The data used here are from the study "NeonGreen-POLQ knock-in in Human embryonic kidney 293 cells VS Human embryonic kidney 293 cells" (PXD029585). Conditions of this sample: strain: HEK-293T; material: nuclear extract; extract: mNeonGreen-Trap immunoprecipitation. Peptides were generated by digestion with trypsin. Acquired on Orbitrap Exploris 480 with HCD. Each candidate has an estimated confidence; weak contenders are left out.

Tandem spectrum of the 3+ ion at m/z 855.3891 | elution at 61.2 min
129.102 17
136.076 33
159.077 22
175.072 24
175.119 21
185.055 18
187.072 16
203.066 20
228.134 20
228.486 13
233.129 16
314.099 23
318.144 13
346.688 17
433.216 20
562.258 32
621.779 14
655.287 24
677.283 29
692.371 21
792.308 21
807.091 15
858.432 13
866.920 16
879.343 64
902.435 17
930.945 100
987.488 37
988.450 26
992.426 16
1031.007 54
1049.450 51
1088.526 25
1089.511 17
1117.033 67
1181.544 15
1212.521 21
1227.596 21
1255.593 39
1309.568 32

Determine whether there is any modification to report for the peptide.
Modifications to report: none.

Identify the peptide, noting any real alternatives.
DSEGDSLGARPGLPYGLSDDESGGGR
ID confidence: 99%

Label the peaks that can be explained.
| m/z | ion |
|---|---|
| 930.945 | y19++ |
| 1117.033 | y23++ |
| 879.343 | y9 |
| 1031.007 | y21++ |
| 1049.450 | y11 |
| 1255.593 | b13 |
| 987.488 | y20++ |
| 136.076 | imm Y |
| 562.258 | y6 |
| 1309.568 | y13 |
| 677.283 | y7 |
| 1088.526 | y22++ |
| 655.287 | y13++ |
| 175.072 | a2 |
| 314.099 | b3-H2O |
| 159.077 | EG-CO internal |
| 1212.521 | y12 |
| 792.308 | y8 |
| 175.119 | y1 |
| 1227.596 | a13 |
| 433.216 | y5 |
| 203.066 | b2 |
| 185.055 | b2-H2O |
| 902.435 | y18++ |
| 187.072 | EG internal |
| 866.920 | y17++ |
| 992.426 | y10 |
| 1181.544 | y24++ |
| 318.144 | PYG internal |

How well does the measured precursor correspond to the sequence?
With a calculated m/z of 855.3880, the error comes to +1.2 ppm.

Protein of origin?
Zinc finger protein 513 (ZNF513, Q8N8E2), residues 68 to 93.

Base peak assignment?
Ion y19++ is the peak at m/z 930.945: the last 19 residues (GARPGLPYGLSDDESGGGR), charge 2+.